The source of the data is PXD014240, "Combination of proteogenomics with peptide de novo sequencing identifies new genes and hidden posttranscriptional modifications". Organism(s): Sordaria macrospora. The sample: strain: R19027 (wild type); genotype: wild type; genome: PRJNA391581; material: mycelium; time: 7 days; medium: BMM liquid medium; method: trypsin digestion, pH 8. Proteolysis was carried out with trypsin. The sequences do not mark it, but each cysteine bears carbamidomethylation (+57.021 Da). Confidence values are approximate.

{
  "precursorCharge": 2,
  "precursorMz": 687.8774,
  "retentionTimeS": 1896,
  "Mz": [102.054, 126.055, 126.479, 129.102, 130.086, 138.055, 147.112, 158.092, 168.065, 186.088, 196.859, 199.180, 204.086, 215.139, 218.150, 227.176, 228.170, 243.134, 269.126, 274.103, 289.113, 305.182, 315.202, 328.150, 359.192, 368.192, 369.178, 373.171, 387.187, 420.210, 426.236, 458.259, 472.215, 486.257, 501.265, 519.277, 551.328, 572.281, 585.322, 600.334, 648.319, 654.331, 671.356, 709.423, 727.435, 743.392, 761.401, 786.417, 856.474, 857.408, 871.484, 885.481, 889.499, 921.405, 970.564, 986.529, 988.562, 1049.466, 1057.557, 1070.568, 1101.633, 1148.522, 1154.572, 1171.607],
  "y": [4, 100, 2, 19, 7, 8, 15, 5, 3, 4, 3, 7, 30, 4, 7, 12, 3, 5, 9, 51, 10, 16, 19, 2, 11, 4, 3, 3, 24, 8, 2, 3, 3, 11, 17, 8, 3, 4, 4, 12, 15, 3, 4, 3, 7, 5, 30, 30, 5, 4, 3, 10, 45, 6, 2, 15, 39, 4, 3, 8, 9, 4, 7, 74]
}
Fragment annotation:
- 147.11: y1
- 218.15: y2
- 305.18: y3
- 420.21: y4
- 519.28: y5
- 648.32: y6
- 761.40: y7
- 889.50: y8
- 988.56: y9
- 551.33: y10^2
- 274.10: b3
- 387.19: b4
- 486.26: b5
- 727.44: b7
- 856.47: b8
- 1070.57: b10
- 129.10: y1-H2O
- 130.09: y1-NH3
- 501.27: y5-H2O
- 743.39: y7-H2O
- 871.48: y8-H2O
- 970.56: y9-H2O
- 369.18: b4-H2O
- 709.42: b7-H2O
- 359.19: a4
- 458.26: a5
- 215.14: internal-EI-CO
- 228.17: internal-VK
- 243.13: internal-EI
- 373.17: internal-VDSA
- 102.05: imm. E
Shortlist:
1. SGEIVKLEVDSAK 0.99
Calculated mass: 1373.7402 Da; From protein: Dihydrolipoyl dehydrogenase (SMACR_08297, A0A8S8ZJB7); Protein positions: 281-293; Organism: Sordaria macrospora; Neutral mass: 1373.740 Da; Order taken from the database: S1-E3